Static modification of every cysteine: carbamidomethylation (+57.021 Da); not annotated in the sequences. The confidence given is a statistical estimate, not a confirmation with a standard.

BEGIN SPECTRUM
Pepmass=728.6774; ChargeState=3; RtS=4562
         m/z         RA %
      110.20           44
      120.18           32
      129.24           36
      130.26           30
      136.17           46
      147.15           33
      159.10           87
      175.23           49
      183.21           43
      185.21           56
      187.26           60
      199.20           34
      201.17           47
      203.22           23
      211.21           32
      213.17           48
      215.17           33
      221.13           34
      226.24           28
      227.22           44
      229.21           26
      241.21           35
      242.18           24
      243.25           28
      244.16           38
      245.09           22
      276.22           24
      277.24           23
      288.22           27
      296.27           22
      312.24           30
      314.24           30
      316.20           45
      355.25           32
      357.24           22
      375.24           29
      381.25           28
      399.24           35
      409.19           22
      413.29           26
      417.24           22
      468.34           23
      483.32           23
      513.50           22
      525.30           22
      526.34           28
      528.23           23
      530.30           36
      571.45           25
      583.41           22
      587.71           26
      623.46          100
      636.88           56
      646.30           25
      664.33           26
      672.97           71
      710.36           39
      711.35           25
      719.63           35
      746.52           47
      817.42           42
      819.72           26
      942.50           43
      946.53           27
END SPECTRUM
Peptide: ETWEM(+15.99)FGIDIEGHPHLTR 0.99
Calculated mass: 2183.0106 Da; Explained intensity: 30%; Precursor neutral mass: 2183.010 Da; Order taken from the database: E1-W3, E4-M5, G7-I8, G12-H13, H15-L16
What each peak is:
175.23 → y1
276.22 → y2
526.34 → y4
623.46 → y5
817.42 → y7
946.53 → y8
530.30 → y9(2+)
587.71 → y10(2+)
672.97 → y12(2+)
746.52 → y13(2+)
417.24 → b3
528.23 → b4-H2O
203.22 → a2
110.20 → imm H
120.18 → imm F
159.10 → imm W

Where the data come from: Sample details: organism: Salmonella enterica serovar Typhimurium; material: cells; medium: M9CA medium with glucose. Proteins were digested with trypsin. Run on Orbitrap Fusion Lumos. Fragment tolerance: 0.5 m/z.